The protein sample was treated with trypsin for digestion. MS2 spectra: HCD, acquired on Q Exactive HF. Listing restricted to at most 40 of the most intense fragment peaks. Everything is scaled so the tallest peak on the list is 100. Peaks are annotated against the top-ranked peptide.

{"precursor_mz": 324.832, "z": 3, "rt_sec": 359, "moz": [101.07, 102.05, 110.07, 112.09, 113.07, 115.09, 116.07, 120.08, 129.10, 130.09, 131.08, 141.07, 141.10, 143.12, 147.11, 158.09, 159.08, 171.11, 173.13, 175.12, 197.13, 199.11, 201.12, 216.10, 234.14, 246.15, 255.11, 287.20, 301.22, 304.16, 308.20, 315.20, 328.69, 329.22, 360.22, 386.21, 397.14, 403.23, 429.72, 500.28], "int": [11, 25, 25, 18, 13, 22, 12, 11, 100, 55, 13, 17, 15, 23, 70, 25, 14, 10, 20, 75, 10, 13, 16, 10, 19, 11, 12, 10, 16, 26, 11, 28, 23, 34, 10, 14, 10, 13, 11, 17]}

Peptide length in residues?
It has 8 residues.

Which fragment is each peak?
y1 (175.12), y2 (304.16), y3 (403.23), y4 (500.28), y5^2+ (328.69), y6^2+ (386.21), y7^2+ (429.72), y1-NH3 (158.09), Imm-E (102.05), Imm-R-NH3 (112.09)

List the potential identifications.
NSDRPVER - 0.99

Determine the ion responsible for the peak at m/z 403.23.
At m/z 403.23: y3, corresponding to the last 3 residues (VER), charge 1+.

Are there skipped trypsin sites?
None.

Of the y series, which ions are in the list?
y1, y2, y3, y4, y5, y6 and y7.